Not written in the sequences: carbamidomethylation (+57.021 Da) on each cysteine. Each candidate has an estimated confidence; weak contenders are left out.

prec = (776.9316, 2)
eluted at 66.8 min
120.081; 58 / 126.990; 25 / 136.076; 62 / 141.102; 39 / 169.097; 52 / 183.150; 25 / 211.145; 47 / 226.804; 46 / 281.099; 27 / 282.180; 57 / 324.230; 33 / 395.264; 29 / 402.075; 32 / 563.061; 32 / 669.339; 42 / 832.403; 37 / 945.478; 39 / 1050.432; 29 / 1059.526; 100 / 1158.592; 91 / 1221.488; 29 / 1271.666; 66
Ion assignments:
669.339  y5+
832.403  y6+
945.478  y7+
1059.526  y8+
1158.592  y9+
1271.666  y10+
169.097  b2+
282.180  b3+
395.264  b4+
141.102  a2+
183.150  internal PL-CO
211.145  internal PL
324.230  internal PLL
120.081  imm. F
136.076  imm. Y
Assignment: APLLVNIYPYFSR
Probability correct: 99%
Could also be: none in contention
Modifications: none; Chemical formula: C76H113N17O18; Error: +2.4 ppm; Matched intensity: 78%; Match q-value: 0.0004; Neutral mass: 1551.849 Da

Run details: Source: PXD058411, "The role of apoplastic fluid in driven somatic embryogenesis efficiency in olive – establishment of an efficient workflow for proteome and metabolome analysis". Origin (species): Olea europaea subsp. europaea. Experimental condition: strain: cultivar Galega vulgar, embryogenic line; material: conditioned culture medium (secretome). The sample was digested using trypsin. Spectra from Orbitrap Exploris 240.